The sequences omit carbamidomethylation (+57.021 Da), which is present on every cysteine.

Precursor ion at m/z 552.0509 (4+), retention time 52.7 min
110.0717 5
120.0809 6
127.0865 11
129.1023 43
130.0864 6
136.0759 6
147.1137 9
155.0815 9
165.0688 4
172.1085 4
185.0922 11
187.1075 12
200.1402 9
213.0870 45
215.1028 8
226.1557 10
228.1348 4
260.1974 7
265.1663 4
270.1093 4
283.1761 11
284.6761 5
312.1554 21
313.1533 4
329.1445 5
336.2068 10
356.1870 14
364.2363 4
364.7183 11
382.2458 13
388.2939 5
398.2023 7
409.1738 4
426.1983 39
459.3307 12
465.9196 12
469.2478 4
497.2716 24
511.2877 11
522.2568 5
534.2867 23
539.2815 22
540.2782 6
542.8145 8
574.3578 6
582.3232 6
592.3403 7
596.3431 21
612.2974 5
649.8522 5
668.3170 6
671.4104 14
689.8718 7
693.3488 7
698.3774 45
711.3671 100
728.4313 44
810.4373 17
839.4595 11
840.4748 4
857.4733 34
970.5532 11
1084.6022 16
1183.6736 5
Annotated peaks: 711.3671 = b7, 213.0870 = int. PD, 698.3774 = y13++, 728.4313 = y7, 129.1023 = y1-H2O, 426.1983 = int. PDVN, 857.4733 = y8, 497.2716 = b5, 534.2867 = y10-NH3++, 539.2815 = int. PDVNI, 312.1554 = int. DVP, 596.3431 = b6, 810.4373 = b8, 1084.6022 = y10, 671.4104 = y6, 356.1870 = b7++, 382.2458 = b4, 187.1075 = int. VD-CO, 459.3307 = y4, 465.9196 = y13+++, 283.1761 = b3, 839.4595 = y8-H2O, 185.0922 = int. PD-CO, 127.0865 = a2, 970.5532 = y9, 364.7183 = y7++, 336.2068 = y6++, 226.1557 = int. PK, 147.1137 = y1, 200.1402 = int. AK, 155.0815 = b2, 215.1028 = int. VD, 689.8718 = y13-NH3++, 260.1974 = y2, 693.3488 = b7-H2O, 592.3403 = y11++, 574.3578 = y5, 130.0864 = y1-NH3, 1183.6736 = y11, 329.1445 = int. DVN, 388.2939 = y3, 649.8522 = y12++, 270.1093 = int. GPD, 228.1348 = int. NI, 265.1663 = b3-H2O, 364.2363 = b4-H2O
Sequences that fit: {"GPKVDVDVPDVNIEGPDAKLK": "secure, 99%"}
Molecular formula: C97H161N25O33
Error: +2.6 ppm
Intensity explained: 88%
Backbone bonds with an ion: 19 of 20
From protein: Neuroblast differentiation-associated protein AHNAK (AHNAK, Q09666)
Taxon: Homo sapiens
Neutral mass: 2204.174 Da
Residues whose order the peaks leave open: G1-P2

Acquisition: The biological material was derived from Homo sapiens. The study asks how the H3K27M histone mutation shapes HLA class I peptide presentation in paediatric diffuse midline glioma. Patient-derived H3K27M-mutant cell lines and isogenic lines with the mutant allele knocked out were profiled by immunopeptidomics, basal and after IFN-gamma stimulation. This subset holds the untreated BT245 parental and knockout samples, each as two acetonitrile fraction pools. Conditions of this sample: strain: BT245; material: cells; genotype: H3K27M knockout (mutant H3F3A allele disrupted); health: diffuse midline glioma, H3K27-altered; treatment: untreated; medium: tumour stem medium; extract: HLA class I immunoprecipitation (W6/32). There was no protease digestion in this experiment. Spectra were recorded on Orbitrap Exploris 480 using HCD fragmentation.